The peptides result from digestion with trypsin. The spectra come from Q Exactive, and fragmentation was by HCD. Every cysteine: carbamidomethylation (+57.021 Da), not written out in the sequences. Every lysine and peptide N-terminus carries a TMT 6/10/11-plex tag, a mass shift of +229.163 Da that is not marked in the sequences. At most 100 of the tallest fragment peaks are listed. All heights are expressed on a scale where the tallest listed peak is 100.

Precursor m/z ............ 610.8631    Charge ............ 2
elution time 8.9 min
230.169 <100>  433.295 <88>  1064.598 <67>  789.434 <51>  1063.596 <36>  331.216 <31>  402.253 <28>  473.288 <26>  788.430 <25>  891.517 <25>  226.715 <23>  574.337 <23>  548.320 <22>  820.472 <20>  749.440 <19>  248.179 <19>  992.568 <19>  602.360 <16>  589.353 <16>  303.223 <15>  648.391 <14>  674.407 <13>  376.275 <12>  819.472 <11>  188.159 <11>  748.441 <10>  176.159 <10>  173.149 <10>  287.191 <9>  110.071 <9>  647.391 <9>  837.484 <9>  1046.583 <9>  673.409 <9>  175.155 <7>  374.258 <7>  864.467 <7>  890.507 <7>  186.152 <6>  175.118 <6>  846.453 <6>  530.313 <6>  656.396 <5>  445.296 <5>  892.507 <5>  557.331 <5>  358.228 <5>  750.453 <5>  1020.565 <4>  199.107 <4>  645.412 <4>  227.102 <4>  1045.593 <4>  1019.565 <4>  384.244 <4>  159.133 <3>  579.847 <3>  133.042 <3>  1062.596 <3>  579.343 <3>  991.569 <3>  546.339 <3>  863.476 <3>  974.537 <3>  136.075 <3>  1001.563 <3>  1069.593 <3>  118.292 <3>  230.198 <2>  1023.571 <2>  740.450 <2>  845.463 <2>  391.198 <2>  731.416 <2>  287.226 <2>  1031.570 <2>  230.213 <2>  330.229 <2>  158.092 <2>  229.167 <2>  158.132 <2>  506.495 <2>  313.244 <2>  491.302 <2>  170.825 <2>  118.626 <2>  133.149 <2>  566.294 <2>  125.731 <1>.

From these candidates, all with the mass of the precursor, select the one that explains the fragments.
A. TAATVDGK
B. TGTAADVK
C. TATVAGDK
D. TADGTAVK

Answer: A

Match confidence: very strong, 99%
Ion assignments: 230.17 cleaved tag, 433.30 y2, 331.22 b1, 402.25 b2, 473.29 b3, 788.43 b6, 574.34 b4, 548.32 y3, 303.22 a1, 376.28 y1, 819.47 y6, 748.44 y5, 647.39 y4, 673.41 b5, 374.26 a2, 890.51 y7, 530.31 y3-H2O, 445.30 a3, 645.41 a5, 384.24 b2-H2O, 546.34 a4, 845.46 b7, 731.42 y5-NH3